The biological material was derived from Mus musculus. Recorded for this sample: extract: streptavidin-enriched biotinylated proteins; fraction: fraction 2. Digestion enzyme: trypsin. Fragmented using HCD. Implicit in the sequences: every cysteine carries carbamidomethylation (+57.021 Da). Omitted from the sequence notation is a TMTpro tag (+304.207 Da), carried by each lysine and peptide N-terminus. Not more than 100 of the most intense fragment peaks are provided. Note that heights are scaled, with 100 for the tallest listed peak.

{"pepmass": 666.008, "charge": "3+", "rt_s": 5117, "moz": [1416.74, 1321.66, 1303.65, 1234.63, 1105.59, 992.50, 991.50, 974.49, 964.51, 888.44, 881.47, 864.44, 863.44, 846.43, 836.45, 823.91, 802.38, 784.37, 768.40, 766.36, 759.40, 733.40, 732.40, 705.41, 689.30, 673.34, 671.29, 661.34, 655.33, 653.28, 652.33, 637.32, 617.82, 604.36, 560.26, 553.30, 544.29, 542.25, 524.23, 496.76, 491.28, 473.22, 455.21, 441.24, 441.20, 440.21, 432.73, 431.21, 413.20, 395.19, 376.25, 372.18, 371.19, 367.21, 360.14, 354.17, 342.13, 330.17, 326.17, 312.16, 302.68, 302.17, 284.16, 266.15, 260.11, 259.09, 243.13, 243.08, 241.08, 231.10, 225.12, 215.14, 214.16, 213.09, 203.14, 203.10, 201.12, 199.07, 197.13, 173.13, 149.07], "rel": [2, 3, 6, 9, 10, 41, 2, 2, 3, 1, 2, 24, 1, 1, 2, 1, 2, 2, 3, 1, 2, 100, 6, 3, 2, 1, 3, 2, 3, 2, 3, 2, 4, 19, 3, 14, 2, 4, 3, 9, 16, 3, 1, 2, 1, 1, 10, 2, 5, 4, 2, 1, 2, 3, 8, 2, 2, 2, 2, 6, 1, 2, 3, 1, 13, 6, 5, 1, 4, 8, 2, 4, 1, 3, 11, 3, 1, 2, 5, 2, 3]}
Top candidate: ADLEMQIESLTEELA
Confidence: 0.99
Alternative assignments: n/a
Elemental formula: C79[13C]7H143N17[15N]2O32S
Protein's organism: Homo sapiens
Precursor neutral mass: 1995.002 Da
Specificity: one end was not made by the enzyme
Order not fixed by the main ion series: L10-E13, L14-A15
Ion assignments: b4 733.40 | b6 992.50 | b5 864.44 | b3 604.36 | b2 491.28 | int. MQ 260.11 | y2 203.14 | b7 1105.59 | b8 1234.63 | int. TEE 360.14 | int. TE 231.10 | int. IES-H2O 312.16 | int. EE 259.09 | b9-H2O 1303.65 | int. LE 243.13 | int. LT-H2O 197.13 | int. EE-H2O 241.08 | int. LT 215.14 | a4 705.41 | int. SLT-H2O 284.16 | a6 964.51 | int. LTEE 473.22 | int. TE-CO 203.10 | b9 1321.66 | int. TE-H2O 213.09 | b1 376.25 | int. IES 330.17 | int. TEE-H2O 342.13 | int. SLT 302.17 | int. LE-H2O 225.12 | b6-H2O 974.49 | int. ESLT 431.21 | int. SL-CO 173.13 | a5 836.45 | int. EEL-H2O 354.17 | b10-H2O 1416.74 | int. QIE 371.19 | int. EEL 372.18 | b5-H2O 846.43 | int. SL 201.12